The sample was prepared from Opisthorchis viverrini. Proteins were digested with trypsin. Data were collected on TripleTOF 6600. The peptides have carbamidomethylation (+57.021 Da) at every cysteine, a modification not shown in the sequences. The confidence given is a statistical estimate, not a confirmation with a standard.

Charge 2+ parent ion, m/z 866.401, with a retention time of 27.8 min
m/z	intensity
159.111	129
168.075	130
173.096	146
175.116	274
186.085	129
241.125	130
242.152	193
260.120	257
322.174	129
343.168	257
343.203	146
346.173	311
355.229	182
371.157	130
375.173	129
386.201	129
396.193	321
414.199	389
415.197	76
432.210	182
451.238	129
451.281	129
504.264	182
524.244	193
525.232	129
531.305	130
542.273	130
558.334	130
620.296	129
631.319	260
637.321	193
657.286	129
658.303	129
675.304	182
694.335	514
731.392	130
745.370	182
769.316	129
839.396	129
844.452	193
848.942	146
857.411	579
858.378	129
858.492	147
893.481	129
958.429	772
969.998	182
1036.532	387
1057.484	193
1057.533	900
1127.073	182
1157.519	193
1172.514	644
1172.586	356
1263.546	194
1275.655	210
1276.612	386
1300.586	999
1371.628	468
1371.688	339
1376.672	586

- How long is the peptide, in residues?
  The peptide is 15 residues long.

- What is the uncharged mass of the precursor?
  1730.787 Da. Working: subtract the proton mass 1.00728 from the m/z, then multiply by 2.

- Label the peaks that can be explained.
  175.12 y(1) +R; 451.24 y(3) +EF; 637.32 y(4) +W; 694.34 y(5) +G; 857.41 y(6) +Y; 958.43 y(7) +T; 1057.53 y(8) +V; 1172.51 y(9) +D; 1300.59 y(10) +Q; 1371.63 y(11) +A; 260.12 b(3) +TGT; 432.21 b(5) +TA; 675.30 b(7) +QD; 620.30 y(4)-NH3; 839.40 y(6)-H2O; 343.17 b(4)-H2O; 414.20 b(5)-H2O; 542.27 b(6)-H2O; 657.29 b(7)-H2O; 858.38 b(9)-NH3; 1263.55 b(12)-H2O; 173.10 internal-TA; 415.20 b(5)-H2O iso1

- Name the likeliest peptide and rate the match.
  #1 TGTTAQDVTYGWEFR, very strong

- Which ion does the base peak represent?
  m/z 1300.586, ion y(10), the last 10 residues (QDVTYGWEFR), charge 1+.